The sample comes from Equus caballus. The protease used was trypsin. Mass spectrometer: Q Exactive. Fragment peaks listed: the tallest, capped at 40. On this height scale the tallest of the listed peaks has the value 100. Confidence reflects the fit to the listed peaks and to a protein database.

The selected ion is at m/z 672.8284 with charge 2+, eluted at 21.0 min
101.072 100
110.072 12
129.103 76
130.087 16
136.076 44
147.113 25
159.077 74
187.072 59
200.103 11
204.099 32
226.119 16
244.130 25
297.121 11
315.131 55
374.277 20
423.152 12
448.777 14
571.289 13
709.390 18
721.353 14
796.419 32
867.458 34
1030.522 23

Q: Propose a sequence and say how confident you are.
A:
#1 DAQYASGYDKVK, 0.99

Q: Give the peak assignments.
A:
101.072	imm. Q
129.103	y1-H2O
130.087	y1-NH3
136.076	imm. Y
147.113	y1
159.077	a2
187.072	b2
200.103	internal-AQ
244.130	internal-DK
297.121	b3-H2O
315.131	b3
374.277	y3
423.152	internal-SGYD
709.390	y6
796.419	y7
867.458	y8
1030.522	y9

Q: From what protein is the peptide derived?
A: Complement factor B (CFB, A0A3Q2IDD2), residues 663 to 674 (other genes whose proteins hold it: 1).

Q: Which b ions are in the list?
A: b2 and b3.

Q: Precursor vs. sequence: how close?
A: With a calculated m/z of 672.8251, the error comes to +4.8 ppm.

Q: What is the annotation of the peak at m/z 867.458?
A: m/z 867.458 is due to y8, that is, the last 8 residues (ASGYDKVK), charge 1+.